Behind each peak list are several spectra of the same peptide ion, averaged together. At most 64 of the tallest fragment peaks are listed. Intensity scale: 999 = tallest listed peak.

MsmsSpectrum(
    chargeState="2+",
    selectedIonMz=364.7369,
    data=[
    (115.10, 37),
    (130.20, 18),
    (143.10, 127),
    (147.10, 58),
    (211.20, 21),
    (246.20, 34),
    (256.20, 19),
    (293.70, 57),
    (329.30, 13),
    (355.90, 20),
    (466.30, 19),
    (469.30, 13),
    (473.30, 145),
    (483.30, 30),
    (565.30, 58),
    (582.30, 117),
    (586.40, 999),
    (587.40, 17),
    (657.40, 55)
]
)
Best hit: AAINIVK (near certain)
PTMs: none; Chemical formula: C33H61N9O9; Cleavages seen: 5 of 6; Source protein: Large ribosomal subunit protein eL32B (rpl3201, O42935)
Annotation:
586.40	y5+
473.30	y4+
143.10	b2+
582.30	b6+
147.10	y1+
565.30	b6-NH3+
293.70	y5++
657.40	y6+
115.10	a2+
246.20	y2+
483.30	b5+
355.90	precursor-H2O++
256.20	b3+
466.30	b5-NH3+
587.40	y5+ 13C

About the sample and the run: The material is from Schizosaccharomyces pombe. The fragments were produced by CID. Expect fragment mass errors of up to 0.5 m/z.